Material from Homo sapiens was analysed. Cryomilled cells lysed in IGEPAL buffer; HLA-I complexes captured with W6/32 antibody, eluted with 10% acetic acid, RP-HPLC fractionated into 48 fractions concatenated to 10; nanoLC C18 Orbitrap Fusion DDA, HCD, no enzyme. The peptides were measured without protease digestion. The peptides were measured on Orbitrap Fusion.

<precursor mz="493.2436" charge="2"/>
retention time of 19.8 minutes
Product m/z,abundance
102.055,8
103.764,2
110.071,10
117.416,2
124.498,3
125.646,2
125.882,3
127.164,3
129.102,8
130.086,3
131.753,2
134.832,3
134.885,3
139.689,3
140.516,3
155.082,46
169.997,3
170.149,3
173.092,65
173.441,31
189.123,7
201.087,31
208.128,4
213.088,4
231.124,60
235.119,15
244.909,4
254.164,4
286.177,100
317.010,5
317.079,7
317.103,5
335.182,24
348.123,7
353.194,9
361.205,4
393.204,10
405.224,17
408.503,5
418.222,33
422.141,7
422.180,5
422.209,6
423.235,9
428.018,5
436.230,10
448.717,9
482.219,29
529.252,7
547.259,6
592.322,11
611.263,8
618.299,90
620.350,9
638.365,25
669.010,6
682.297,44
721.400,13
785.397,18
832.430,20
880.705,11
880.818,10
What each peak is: y2 +GL = 189.123; y3 +P = 286.177; y4 +H = 423.235; y6 +SK = 638.365; y7 +M[+15.9949] = 785.397; y7^2+ = 393.204; b2 +AE = 201.087; b3 +M[+15.9949] = 348.123; y4-H2O = 405.224; y6-H2O = 620.350; y7-CH4SO = 721.400; y7-CH4SO^2+ = 361.205; y8-H2O^2+ = 448.717; b6-H2O = 682.297; a2 = 173.092; int SKH-H2O = 335.182; int SKH = 353.194; immonium E = 102.055; immonium H = 110.071
Peptide candidates:
#1 AEM[+15.9949]SKHPGL	0.99
Explained intensity: 45%
Backbone bonds with an ion: 5 of 8
Protein: AT-rich interactive domain-containing protein 1B (ARID1B, Q8NFD5)
Protein's organism: Homo sapiens
Measured neutral mass: 984.473 Da
Residues whose order the peaks leave open: A1-E2, S4-K5, G8-L9